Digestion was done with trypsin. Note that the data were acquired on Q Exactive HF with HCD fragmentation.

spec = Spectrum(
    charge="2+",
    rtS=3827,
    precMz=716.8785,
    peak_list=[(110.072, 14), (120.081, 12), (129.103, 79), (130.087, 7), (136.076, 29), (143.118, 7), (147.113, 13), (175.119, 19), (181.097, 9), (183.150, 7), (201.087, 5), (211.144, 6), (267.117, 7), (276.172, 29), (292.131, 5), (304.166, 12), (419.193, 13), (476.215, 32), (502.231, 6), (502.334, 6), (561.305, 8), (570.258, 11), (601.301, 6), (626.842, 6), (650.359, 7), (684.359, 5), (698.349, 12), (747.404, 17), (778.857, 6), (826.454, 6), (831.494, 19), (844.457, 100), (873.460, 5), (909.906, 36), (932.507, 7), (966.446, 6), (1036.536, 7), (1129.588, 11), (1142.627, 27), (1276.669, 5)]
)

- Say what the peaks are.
  y1 +K (147.113), y6 (747.404), y7 +P (844.457), y10 +DGI (1129.588), y11 +F (1276.669), b2 +[Carbamidomethyl]-VF (304.166), b3 +D (419.193), b4 +G (476.215), y1-NH3 (130.087), y7-H2O (826.454), a1 (129.103), a2 (276.172), IP-CO internal (183.150), IP internal (211.144), PPPYD internal (570.258), PPYDK internal (601.301), PPPYDK internal (698.349), imm F (120.081), imm Y (136.076)

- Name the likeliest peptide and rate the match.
  [Carbamidomethyl]-VFDGIPPPYDKK
ID confidence: 0.90

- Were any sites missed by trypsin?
  1, after K11.